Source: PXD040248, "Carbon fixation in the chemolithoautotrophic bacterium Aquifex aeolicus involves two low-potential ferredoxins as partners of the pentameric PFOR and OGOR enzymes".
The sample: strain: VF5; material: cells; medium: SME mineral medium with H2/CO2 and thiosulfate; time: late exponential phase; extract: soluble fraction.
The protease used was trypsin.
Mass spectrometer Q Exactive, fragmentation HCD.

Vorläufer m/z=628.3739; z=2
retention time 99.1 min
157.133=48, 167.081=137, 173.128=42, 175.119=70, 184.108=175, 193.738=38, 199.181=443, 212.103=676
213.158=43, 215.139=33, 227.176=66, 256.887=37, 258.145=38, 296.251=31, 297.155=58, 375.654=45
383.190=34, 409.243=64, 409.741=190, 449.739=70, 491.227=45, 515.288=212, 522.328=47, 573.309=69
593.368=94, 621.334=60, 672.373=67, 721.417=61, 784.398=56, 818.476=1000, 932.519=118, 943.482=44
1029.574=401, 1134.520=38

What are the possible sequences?
* LIPNPQALYVK: near certain

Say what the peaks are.
int PN-28 = 184.108, a2 = 199.181, int PN = 212.103, b2 = 227.176, int PQA = 297.155, y3 = 409.243, y7^2 = 409.741, y9^2 = 515.288, y4 = 522.328, y5 = 593.368, int PNPQAL = 621.334, int PQALYV = 672.373, y6 = 721.417, y7 = 818.476, y8 = 932.519, y9 = 1029.574

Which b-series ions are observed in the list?
b2.

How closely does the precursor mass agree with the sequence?
We calculate m/z 628.3741, so the error is -0.3 ppm.

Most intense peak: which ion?
The peak at m/z 818.476 is the ion y7, which here means the last 7 residues (PQALYVK), charge 1+.